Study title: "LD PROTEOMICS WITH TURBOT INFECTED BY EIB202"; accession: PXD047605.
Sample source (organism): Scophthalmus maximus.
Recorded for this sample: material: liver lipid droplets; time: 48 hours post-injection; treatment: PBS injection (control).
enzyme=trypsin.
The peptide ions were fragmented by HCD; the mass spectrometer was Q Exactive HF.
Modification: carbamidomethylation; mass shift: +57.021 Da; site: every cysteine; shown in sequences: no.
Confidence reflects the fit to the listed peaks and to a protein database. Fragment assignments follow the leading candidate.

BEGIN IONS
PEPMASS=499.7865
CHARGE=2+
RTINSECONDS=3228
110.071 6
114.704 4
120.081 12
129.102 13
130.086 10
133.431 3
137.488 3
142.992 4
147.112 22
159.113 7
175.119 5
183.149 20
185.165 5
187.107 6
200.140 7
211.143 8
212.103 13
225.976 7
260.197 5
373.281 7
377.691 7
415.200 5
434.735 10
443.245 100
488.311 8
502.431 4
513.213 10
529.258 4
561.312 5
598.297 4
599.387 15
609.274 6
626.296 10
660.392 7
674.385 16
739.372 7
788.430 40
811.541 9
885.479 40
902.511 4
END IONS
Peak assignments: 129.102 y1-18, 130.086 y1-17, 147.112 y1, 183.149 a2, 211.143 b2, 212.103 internal-PN, 260.197 y2, 373.281 y3, 415.200 internal-WDL, 434.735 y7-17^2+, 443.245 y7^2+, 488.311 y4, 513.213 internal-PNWD, 598.297 a5, 609.274 b5-17, 626.296 b5, 674.385 y5, 739.372 b6, 788.430 y6, 885.479 y7
Top hit: LPNWDLLK (high)
Mods: none | Error: -1.2 ppm | Explained intensity: 74% | Bond coverage: 7 of 7